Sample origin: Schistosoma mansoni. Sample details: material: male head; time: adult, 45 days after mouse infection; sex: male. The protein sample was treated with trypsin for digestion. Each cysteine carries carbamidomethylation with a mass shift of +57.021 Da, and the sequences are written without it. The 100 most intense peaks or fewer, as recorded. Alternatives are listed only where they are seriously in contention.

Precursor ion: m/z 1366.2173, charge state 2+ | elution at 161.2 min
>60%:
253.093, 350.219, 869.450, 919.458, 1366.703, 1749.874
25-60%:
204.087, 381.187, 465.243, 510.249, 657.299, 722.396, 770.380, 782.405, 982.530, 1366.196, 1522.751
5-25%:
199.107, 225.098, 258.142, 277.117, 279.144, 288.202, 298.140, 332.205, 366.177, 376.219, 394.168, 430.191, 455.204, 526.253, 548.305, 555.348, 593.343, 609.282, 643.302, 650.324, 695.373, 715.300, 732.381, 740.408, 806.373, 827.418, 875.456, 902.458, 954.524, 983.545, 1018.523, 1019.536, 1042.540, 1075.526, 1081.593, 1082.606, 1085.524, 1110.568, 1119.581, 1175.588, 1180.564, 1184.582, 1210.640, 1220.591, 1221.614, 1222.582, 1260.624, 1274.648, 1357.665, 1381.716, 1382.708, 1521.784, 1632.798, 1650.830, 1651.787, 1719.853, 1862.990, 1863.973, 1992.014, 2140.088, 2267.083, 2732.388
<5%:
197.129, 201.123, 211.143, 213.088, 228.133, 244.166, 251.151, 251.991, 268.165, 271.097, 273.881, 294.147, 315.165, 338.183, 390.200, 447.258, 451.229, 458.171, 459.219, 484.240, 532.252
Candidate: VIHDKFEIVEGLMTTVHSFTATQK
Estimated confidence: very likely, 90%
Alternative assignments: -
Mods: none
Precursor mass error: +5.5 ppm
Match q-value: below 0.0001
Measured neutral mass: 2730.420 Da
Assignments: 201.123 internal-TV, 225.098 internal-HS, 251.151 internal-IH, 253.093 internal-HD, 258.142 y2-NH3, 277.117 internal-FE, 332.205 b3-H2O, 338.183 internal-TVH, 350.219 b3, 366.177 internal-IHD, 376.219 y3, 381.187 internal-HDK, 390.200 internal-FEI, 447.258 y4, 465.243 b4, 548.305 y5, 593.343 b5, 695.373 y6, 722.396 b6-H2O, 740.408 b6, 782.405 y7, 869.450 b7, 875.456 y16^2, 919.458 y8, 982.530 b8, 1018.523 y9, 1081.593 b9, 1119.581 y10, 1210.640 b10, 1220.591 b22-NH3^2, 1521.784 y14, 1632.798 y15-H2O, 1650.830 y15, 1749.874 y16, 1862.990 y17, 1992.014 y18